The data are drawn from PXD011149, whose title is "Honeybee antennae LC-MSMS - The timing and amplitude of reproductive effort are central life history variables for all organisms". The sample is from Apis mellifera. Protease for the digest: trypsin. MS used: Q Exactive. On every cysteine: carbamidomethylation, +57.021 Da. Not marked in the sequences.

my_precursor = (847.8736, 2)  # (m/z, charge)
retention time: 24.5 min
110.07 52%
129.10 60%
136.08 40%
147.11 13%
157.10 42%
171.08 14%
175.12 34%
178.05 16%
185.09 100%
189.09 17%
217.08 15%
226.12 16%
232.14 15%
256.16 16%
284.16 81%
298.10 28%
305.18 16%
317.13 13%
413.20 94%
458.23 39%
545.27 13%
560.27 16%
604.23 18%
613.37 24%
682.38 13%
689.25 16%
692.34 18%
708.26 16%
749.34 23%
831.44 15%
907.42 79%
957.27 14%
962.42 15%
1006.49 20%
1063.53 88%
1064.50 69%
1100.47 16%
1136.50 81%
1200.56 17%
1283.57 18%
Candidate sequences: {"SEYDHGVNTFSPEGR": "near certain"}
Precursor error: -0.3 ppm; Backbone bonds with an ion: 10 of 14; Protein match: Proteasome subunit alpha type (551956, A0A7M7ILI3); Position in protein: 6-20
Annotated peaks: 175.12 -> y_1+, 232.14 -> y_2+, 458.23 -> y_4+, 545.27 -> y_5+, 692.34 -> y_6+, 907.42 -> y_8+, 1006.49 -> y_9+, 1063.53 -> y_10+, 1200.56 -> y_11+, 217.08 -> b_2+, 689.25 -> b_6+, 189.09 -> a_2+, 110.07 -> immonium H, 136.08 -> immonium Y